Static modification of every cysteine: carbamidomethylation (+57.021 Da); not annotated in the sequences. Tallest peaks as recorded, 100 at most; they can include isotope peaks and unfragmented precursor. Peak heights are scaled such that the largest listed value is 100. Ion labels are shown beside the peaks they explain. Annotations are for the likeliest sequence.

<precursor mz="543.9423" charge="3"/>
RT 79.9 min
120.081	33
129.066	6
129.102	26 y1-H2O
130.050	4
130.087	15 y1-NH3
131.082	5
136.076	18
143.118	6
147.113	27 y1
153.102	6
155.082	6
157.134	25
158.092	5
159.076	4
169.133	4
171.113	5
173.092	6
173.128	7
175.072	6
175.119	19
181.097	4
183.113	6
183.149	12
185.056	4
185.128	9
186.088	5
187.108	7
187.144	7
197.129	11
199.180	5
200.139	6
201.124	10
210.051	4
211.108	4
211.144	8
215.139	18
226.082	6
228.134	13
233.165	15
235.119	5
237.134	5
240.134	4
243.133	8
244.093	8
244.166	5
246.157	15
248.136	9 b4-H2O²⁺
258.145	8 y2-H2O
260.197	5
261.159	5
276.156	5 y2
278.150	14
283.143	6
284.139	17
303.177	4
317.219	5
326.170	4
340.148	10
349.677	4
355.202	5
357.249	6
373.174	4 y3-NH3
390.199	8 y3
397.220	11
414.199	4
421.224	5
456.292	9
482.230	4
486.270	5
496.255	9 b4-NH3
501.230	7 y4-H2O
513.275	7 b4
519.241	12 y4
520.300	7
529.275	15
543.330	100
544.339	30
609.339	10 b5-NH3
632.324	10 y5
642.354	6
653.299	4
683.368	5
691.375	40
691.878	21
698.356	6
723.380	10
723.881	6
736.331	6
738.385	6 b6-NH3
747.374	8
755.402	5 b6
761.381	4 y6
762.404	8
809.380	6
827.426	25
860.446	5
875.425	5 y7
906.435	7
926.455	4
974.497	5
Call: QIRDLENELENEK
Estimated probability: 0.99
Formula: C67H112N20O27
Theoretical neutral mass: 1628.8006 Da
Intensity explained: 18%
Backbone bonds with an ion: 8 of 12
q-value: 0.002
Source protein: Myosin-11 (nmy-1, Q20641)
Location: 1594-1606
Species: Caenorhabditis elegans
Stretches of unproven order: Q1-D4, L5-E6

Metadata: Organisms in this study: Caenorhabditis elegans and Homo sapiens. The proteins had been digested by trypsin. The spectra come from Q Exactive HF, and fragmentation was by HCD.